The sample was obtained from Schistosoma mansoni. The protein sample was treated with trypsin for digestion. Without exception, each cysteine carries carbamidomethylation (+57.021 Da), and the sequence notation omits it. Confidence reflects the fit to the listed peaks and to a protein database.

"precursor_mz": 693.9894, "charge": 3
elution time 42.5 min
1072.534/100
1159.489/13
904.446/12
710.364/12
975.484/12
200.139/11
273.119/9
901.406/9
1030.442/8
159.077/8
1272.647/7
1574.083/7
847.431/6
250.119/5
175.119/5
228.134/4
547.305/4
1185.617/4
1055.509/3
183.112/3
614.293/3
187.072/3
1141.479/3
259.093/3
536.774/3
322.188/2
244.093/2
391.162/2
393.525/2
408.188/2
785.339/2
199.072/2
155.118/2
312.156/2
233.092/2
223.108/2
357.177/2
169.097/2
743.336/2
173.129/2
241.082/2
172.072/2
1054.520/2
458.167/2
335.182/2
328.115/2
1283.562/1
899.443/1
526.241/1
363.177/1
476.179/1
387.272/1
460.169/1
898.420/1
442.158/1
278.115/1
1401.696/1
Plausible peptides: {"TGNYGGEESLPAGHYCVLR": 0.99}
Chemical formula: C89H134N26O30S; Explained intensity: 72%; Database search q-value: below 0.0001; Organism: Schistosoma mansoni; Precursor neutral mass: 2078.946 Da
Annotation: 159.077 is b2+; 169.097 is internal PA; 172.072 is internal GN; 175.119 is y1+; 187.072 is internal GE; 241.082 is internal EE-H2O; 244.093 is internal GGE; 250.119 is internal NY-CO; 259.093 is internal EE; 273.119 is b3+; 278.115 is internal NY; 363.177 is internal PAGH; 387.272 is y3+; 476.179 is b5-NH3+; 526.241 is internal PAGHY; 536.774 is y9++; 547.305 is y4+; 710.364 is y5+; 847.431 is y6+; 904.446 is y7+; 975.484 is y8+; 1055.509 is y9-NH3+; 1072.534 is y9+; 1159.489 is b12-NH3+; 1185.617 is y10+; 1272.647 is y11+; 1401.696 is y12+
Apparently also in the isolation window: NLEEGTEYEFR [z=2] - 228.134 is b2+; 322.188 is y2+; 357.177 is b3+; 614.293 is y4+; 743.336 is y5+; 901.406 is y7+; 1030.442 is y8+